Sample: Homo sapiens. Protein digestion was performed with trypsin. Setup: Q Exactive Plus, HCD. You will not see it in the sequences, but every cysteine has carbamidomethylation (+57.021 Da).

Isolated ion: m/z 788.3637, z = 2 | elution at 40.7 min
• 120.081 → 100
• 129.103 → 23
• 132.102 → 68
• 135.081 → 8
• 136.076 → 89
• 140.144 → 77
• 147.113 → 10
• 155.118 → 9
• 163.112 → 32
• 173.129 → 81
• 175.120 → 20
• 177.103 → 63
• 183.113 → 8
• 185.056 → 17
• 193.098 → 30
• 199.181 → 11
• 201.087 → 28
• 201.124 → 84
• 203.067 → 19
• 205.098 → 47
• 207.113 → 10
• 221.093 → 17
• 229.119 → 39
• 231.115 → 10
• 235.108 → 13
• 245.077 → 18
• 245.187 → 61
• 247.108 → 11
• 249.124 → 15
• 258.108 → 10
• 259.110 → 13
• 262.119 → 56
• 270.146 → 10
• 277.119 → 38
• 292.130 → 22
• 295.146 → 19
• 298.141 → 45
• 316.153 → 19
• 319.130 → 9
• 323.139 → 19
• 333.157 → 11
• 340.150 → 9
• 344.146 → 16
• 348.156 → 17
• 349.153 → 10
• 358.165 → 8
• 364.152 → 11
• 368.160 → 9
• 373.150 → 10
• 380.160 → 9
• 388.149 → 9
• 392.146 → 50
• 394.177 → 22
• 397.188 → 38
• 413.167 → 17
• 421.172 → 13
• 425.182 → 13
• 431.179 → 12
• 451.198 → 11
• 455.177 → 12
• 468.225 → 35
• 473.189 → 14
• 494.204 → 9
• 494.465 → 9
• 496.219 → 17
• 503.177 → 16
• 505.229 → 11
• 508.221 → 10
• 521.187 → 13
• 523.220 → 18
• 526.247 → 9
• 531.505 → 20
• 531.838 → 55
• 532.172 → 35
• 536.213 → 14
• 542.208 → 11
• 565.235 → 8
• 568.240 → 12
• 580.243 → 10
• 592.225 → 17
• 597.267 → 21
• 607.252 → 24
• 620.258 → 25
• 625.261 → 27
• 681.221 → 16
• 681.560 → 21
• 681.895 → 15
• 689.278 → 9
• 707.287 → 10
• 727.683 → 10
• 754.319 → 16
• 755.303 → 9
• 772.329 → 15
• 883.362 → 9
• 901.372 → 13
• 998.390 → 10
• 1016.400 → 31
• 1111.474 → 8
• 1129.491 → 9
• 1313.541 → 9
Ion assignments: 120.081 = imm. F | 132.102 = y1 | 136.076 = imm. Y | 177.103 = a2 | 205.098 = b2 | 245.187 = y2 | 262.119 = b3 | 292.130 = GYA internal | 298.141 = LDS-H2O internal | 316.153 = LDS internal | 344.146 = DLD internal | 348.156 = AEF internal | 364.152 = YAE internal | 368.160 = FGY internal | 392.146 = FED internal | 397.188 = a4 | 421.172 = GYAE internal | 425.182 = b4 | 431.179 = DLDS internal | 468.225 = a5 | 473.189 = EDLD internal | 496.219 = b5 | 505.229 = FEDL internal | 521.187 = EFED internal | 597.267 = a6 | 607.252 = b6-H2O | 625.261 = b6 | 754.319 = b7-H2O | 772.329 = b7 | 883.362 = b8-H2O | 901.372 = b8 | 998.390 = b9-H2O | 1016.400 = b9 | 1111.474 = b10-H2O | 1129.491 = b10 | 1313.541 = b12-H2O
Putative peptide: GFGYAEFEDLDSLL (firm, 99%)
Formula: C73H102N14O25
Calculated mass: 1574.7141 Da
Mass error: -0.8 ppm
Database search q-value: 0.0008
Protein match: Eukaryotic translation initiation factor 4B (EIF4B, P23588)
Protein positions: 138-151
Order taken from the database: G1-F2, D11-S12